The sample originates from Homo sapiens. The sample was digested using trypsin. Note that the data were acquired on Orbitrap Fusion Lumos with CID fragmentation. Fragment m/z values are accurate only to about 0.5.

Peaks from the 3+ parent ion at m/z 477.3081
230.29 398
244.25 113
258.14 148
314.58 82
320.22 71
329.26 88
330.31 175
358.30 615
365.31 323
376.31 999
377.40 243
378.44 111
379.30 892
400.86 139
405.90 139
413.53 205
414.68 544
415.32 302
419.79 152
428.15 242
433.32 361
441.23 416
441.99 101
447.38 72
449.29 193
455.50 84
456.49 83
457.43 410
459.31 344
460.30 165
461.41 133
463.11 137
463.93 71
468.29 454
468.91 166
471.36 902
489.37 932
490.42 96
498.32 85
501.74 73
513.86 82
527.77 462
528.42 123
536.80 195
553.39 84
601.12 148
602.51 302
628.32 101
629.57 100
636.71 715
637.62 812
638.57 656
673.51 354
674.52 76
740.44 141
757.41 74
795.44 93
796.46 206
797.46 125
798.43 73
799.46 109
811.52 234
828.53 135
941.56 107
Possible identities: {"(tmt)-RELEALLK(tmt)": "99%"}
Calculated mass: 1428.9070 Da; Share of listed intensity explained: 38%; Bond coverage: 6 of 7; From protein: Dihydroorotate dehydrogenase (quinone), mitochondrial (DHODH, Q02127); Organism: Homo sapiens
What each peak is:
230.29 398 ?
244.25 113 ?
258.14 148 b(2)++
314.58 82 ?
320.22 71 ?
329.26 88 ?
330.31 175 ?
358.30 615 a(1) or y(1)-H2O
365.31 323 ?
376.31 999 y(1)
377.40 243 y(1) M+1
378.44 111 ?
379.30 892 b(4)++
400.86 139 ?
405.90 139 b(5)-H2O++
413.53 205 ?
414.68 544 b(5)++
415.32 302 ?
419.79 152 ?
428.15 242 ?
433.32 361 ?
441.23 416 ?
441.99 101 ?
447.38 72 ?
449.29 193 ?
455.50 84 ?
456.49 83 ?
457.43 410 ?
459.31 344 ?
460.30 165 ?
461.41 133 ?
463.11 137 ?
463.93 71 ?
468.29 454 ?
468.91 166 ?
471.36 902 ?
489.37 932 y(2)
490.42 96 y(2) M+1
498.32 85 b(2)-NH3
501.74 73 ?
513.86 82 ?
527.77 462 b(7)++
528.42 123 ?
536.80 195 ?
553.39 84 ?
601.12 148 ?
602.51 302 y(3)
628.32 101 b(3)
629.57 100 ?
636.71 715 ?
637.62 812 ?
638.57 656 ?
673.51 354 y(4)
674.52 76 y(4) M+1
740.44 141 ?
757.41 74 b(4)
795.44 93 ?
796.46 206 ?
797.46 125 ?
798.43 73 ?
799.46 109 ?
811.52 234 ?
828.53 135 b(5)
941.56 107 b(6)